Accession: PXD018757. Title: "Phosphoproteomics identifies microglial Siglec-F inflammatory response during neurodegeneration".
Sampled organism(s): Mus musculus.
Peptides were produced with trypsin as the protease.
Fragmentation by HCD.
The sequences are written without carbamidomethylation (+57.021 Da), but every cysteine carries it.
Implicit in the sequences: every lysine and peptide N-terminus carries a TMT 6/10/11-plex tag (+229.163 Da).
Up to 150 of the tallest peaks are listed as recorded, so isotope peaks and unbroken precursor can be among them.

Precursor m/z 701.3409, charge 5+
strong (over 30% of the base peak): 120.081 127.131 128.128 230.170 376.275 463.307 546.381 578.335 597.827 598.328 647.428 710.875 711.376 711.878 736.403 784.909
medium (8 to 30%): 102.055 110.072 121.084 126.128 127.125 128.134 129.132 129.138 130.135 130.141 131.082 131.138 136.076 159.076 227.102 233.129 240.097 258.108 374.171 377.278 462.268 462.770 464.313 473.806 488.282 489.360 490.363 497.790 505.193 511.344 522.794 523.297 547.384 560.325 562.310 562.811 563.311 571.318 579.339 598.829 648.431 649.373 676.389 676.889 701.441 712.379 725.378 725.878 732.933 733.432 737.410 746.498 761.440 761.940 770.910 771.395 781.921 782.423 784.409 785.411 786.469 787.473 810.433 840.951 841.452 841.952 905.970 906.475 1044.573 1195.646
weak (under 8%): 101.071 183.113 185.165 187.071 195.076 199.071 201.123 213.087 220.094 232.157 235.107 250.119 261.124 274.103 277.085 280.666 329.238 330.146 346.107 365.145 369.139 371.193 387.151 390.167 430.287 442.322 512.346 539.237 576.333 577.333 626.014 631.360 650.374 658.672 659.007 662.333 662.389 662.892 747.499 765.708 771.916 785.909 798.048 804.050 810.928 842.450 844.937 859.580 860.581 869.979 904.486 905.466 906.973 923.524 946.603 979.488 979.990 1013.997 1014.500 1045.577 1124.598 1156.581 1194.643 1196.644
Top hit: VLS[Phospho]PLRS[Phospho]PPLLGSES[Phospho]PYEDFLSADSK
Confidence: possible
Also possible: VLS[Phospho]PLRS[Phospho]PPLLGS[Phospho]ESPYEDFLSADSK - possible
Same sequence; the site is what is uncertain.
Species: Mus musculus
Precursor neutral mass: 3501.668 Da
Peak labels (top candidate):
y1 376.275
y2 463.307
y2++ 232.157
y3 578.335
y4 649.373
y5 736.403
b1 329.238
b2 442.322
b6++ 488.282
b10++ 725.378
b11++ 781.921
b12++ 810.433
y3-H2O 560.325
y3-H2O++ 280.666
y4-H2O 631.360
b3-H3PO4 511.344
b7-H3PO4 1044.573
b7-H3PO4++ 522.794
b8-H3PO4++ 571.318
b10-H3PO4++ 676.389
b11-H3PO4++ 732.933
b12-H3PO4++ 761.440
b13-H2O++ 844.937
internal-GSE 274.103
internal-PYE 390.167
internal-PYED 505.193
imm. E 102.055
imm. F 120.081
imm. Y 136.076
cleaved tag 230.170
reporter 126.128
reporter 127.125
reporter 127.131
reporter 128.128
reporter 128.134
reporter 129.132
reporter 129.138
reporter 130.135
reporter 130.141
reporter 131.138
imm. F 13C 121.084
y1 13C 377.278
y2 13C 464.313
b3-H3PO4 13C 512.346
b7-H3PO4++ 13C 523.297
y3 13C 579.339
y4 13C 650.374
b10-H3PO4++ 13C 676.889
b10++ 13C 725.878
b11-H3PO4++ 13C 733.432
y5 13C 737.410
b12-H3PO4++ 13C 761.940
b11++ 13C 782.423
b12++ 13C 810.928
b7-H3PO4 13C 1045.577